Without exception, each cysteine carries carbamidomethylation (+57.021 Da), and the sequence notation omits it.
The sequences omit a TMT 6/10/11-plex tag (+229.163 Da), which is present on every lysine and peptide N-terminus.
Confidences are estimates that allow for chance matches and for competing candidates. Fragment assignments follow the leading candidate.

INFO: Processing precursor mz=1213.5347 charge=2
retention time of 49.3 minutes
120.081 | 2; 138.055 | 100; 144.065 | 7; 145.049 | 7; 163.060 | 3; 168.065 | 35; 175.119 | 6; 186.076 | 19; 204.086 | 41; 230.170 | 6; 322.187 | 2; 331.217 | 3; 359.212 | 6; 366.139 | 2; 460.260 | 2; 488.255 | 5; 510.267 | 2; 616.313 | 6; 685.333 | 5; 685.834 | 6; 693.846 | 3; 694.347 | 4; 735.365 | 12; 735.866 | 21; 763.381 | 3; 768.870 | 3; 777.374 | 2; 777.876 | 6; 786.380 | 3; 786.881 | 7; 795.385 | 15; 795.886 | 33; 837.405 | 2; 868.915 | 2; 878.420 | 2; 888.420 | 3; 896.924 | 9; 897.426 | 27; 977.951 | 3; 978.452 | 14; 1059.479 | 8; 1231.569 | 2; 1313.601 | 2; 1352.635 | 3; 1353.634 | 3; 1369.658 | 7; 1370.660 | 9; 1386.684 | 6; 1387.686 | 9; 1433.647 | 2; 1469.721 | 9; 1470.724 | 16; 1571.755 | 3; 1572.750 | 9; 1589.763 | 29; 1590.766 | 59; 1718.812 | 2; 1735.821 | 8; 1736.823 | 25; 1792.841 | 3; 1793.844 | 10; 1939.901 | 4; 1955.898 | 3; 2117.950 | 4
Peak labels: y1 at 175.119; y2 at 322.187; y4 at 510.267; b1 at 359.212; b2 at 488.255; b3 at 616.313; b4 at 763.381; a1 at 331.217; a2 at 460.260; HexNAc fragment oxonium at 138.055; HexNAc fragment oxonium at 144.065; HexNAc-2H2O oxonium at 168.065; HexNAc-H2O oxonium at 186.076; HexNAc oxonium at 204.086; HexHexNAc oxonium at 366.139; Y0++ at 693.846; Y1++ at 795.385; Y2++ at 896.924; Y3++ at 977.951; Y0 at 1386.684; Y1 at 1589.763; Y1+Fuc at 1735.821; Y2 at 1792.841; imm F at 120.081; tag ion at 230.170; Y0++ iso1 at 694.347; Y1++ iso1 at 795.886; Y2++ iso1 at 897.426; Y3++ iso1 at 978.452; Y0 iso1 at 1387.686; Y1 iso1 at 1590.766; Y1+Fuc iso1 at 1736.823; Y2 iso1 at 1793.844
Candidates: {"EEQFN[Glycan:HexNAc2Hex3Fuc1]STFR isolated at M+1": "90%"}
Monoisotopic mass: 2424.0530 Da
Bond coverage: 7 of 8
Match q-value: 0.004
Protein's organism: Homo sapiens
Order not shown by the fragments: S6-T7

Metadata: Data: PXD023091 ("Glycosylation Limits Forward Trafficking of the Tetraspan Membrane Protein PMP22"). The sample under study is from Homo sapiens. The study asks how N-glycosylation and ER quality control factors limit plasma membrane trafficking of PMP22 and its Charcot-Marie-Tooth disease variants. Myc-tagged wild type, glycosylation-deficient N41Q and unstable L16P PMP22 were expressed in HEK293 cells and co-immunoprecipitated with anti-myc beads; interacting proteins were quantified by TMT 6-plex against mock (untagged) controls. HEK293 cells transfected with myc-PMP22 variants; anti-myc co-IP from CHAPS lysates, chloroform/methanol precipitation, trypsin digestion, TMT 6-plex labelling; MudPIT LC-MS/MS on Q Exactive HF or Exploris 480, DDA HCD. Sample details: strain: HEK293; material: cell lysate; treatment: anti-myc co-immunoprecipitation (PMP22 bait); extract: anti-myc immunoprecipitate; method: TMT 6-plex, MudPIT LC-MS/MS. Proteolysis: trypsin. Fragmentation = HCD.